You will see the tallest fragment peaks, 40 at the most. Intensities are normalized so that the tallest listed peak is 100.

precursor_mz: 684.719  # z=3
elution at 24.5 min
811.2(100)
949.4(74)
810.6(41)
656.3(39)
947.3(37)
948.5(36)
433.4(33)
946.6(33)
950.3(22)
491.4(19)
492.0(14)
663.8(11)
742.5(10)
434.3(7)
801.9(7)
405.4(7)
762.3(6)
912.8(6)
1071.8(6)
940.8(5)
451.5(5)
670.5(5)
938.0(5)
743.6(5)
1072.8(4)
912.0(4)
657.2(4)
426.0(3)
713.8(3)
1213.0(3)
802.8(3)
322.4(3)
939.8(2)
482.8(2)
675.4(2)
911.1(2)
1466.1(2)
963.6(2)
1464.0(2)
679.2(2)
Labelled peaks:
  451.5 y1+ +K[TMTpro]
  491.4 y5++
  656.3 y8++ +VTE
  713.8 y9++ +D
  762.3 y10++ +P
  810.6 y11++ +P
  433.4 b1+ +[TMTpro]-Q
  742.5 b4+ +PPD
  1071.8 b7+ +VTE
  405.4 a1+
  679.2 precursor-H2O+++
  434.3 b1+ M+1
  743.6 b4+ M+1
  1072.8 b7+ M+1
Top hit: [TMTpro]-QPPDVTENPYRK[TMTpro] [0.99]
Modified residues: a TMTpro tag on the N-terminus and a TMTpro tag on K12
Formula: C79[13C]14H148N20[15N]4O27
Theoretical neutral mass: 2051.1297 Da
Share of listed intensity explained: 32%
Backbone bonds with an ion: 6 of 11
Precursor neutral mass: 2051.135 Da

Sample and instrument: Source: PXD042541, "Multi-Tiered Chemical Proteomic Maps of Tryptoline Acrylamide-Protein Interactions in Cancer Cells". The sample was prepared from Homo sapiens. Conditions of this sample: strain: Ramos; material: cells. Digestion protease: trypsin. Peptide fragmentation: CID. Fragment masses are of low resolution, good to about 0.5 m/z.